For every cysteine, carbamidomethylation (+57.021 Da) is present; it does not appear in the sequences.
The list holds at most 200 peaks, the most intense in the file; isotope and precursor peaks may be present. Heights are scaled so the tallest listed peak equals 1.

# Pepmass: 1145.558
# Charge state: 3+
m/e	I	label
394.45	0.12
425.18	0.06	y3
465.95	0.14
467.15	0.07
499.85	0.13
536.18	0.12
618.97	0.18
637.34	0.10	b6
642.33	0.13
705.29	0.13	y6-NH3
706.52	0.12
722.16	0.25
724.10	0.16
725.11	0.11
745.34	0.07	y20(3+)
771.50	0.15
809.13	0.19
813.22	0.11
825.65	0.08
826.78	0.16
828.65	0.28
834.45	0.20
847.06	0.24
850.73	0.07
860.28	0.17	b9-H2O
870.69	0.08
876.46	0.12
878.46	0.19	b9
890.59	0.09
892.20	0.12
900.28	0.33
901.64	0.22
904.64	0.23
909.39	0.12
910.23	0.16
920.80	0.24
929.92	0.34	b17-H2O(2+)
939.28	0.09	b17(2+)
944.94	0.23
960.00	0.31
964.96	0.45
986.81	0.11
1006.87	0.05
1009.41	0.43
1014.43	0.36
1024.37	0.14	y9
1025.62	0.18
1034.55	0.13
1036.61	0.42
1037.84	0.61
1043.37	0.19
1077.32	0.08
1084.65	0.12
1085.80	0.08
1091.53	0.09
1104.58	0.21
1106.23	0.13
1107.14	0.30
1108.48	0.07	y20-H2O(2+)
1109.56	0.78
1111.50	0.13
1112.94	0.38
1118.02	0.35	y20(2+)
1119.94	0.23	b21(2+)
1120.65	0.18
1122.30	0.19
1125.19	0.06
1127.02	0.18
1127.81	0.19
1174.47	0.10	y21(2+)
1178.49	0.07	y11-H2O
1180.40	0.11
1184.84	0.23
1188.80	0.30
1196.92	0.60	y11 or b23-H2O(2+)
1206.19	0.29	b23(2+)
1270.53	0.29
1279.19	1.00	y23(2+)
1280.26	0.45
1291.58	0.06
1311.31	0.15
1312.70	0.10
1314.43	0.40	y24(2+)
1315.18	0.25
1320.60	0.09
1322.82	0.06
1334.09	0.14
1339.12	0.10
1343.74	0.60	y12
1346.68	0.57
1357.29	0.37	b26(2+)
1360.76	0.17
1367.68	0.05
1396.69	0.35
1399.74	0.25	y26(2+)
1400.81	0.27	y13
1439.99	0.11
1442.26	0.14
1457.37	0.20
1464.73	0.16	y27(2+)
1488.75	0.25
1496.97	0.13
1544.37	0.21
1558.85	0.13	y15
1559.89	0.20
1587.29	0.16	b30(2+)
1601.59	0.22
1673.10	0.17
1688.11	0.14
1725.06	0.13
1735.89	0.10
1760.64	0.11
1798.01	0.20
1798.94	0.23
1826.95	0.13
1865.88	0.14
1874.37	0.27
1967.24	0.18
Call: ADYASELGAPIIM(+15.99)HDYLTGGFTANTSLAIYSR
Confidence: very strong
Close rivals: n/a
Elemental formula: C153H232N38O50S | Calculated monoisotopic mass: 3433.6500 Da | Share of listed intensity explained: 26% | Cleavages seen: 14 of 31 | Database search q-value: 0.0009 | Observed mass: 3433.652 Da | Order not fixed by the main ion series: A1-S5, L7-G8, P10-I11, M13-L17, T18-G19, T22-A23, N24-S26, L27-I29, S31-R32

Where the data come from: organism=Ceratopteris richardii. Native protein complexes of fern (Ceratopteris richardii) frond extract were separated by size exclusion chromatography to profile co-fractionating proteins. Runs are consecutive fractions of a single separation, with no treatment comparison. Experimental condition: run type: fraction series; material: frond extract; extract: native extract, size exclusion chromatography. Enzymatic digestion was performed using trypsin. Spectrometer: Orbitrap Fusion. Low-resolution MS/MS; allow 0.5 m/z on fragment masses.